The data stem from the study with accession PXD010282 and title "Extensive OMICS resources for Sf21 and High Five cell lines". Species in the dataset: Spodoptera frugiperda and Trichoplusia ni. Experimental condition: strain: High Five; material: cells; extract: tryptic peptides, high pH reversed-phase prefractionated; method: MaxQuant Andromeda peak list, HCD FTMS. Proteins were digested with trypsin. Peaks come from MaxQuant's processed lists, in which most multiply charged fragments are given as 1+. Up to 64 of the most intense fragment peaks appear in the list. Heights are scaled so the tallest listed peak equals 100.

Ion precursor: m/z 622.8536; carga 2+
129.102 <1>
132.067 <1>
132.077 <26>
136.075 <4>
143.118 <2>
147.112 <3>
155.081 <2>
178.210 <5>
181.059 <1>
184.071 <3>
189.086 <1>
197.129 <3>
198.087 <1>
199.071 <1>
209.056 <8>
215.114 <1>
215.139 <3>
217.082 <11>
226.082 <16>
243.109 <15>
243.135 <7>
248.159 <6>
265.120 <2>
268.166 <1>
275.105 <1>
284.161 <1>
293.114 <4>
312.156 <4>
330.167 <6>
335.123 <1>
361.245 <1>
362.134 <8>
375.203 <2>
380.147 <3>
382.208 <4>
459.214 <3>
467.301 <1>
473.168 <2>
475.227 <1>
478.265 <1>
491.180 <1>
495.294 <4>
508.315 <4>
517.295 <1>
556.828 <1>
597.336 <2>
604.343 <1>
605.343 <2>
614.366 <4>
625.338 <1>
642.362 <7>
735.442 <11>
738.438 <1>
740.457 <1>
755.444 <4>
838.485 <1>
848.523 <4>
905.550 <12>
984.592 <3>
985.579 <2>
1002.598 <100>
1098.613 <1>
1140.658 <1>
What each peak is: 147.112 y1+ +K; 248.159 y2+ +T; 361.245 y3+ +L; 508.315 y4+ +F; 735.442 y6+ +NL; 848.523 y7+ +I; 905.550 y8+ +G; 1002.598 y9+ +P; 243.109 b2+ +NQ; 1098.613 b10+; 129.102 y1-H2O+; 984.592 y9-H2O+; 985.579 y9-NH3+; 556.828 y10-H2O++; 226.082 b2-NH3+; 215.114 a2+; 155.081 internal-PG; 197.129 internal-LT-H2O; 215.139 internal-LT; 268.166 internal-PGI; 375.203 internal-NLF; 382.208 internal-PGIN; 495.294 internal-PGINL; 642.362 internal-PGINLF
Putative peptide: NQPGINLFLTK
Certainty: 0.99
Next best: n/a
PTMs: none
Share of listed intensity explained: 61%
Cleavages seen: 8 of 10
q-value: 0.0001
Source protein: Chromatin assembly factor 1 subunit A-like (LOC113503548, A0A7E5WM03)
Precursor neutral mass: 1243.693 Da
Order taken from the database: N1-Q2, N6-L7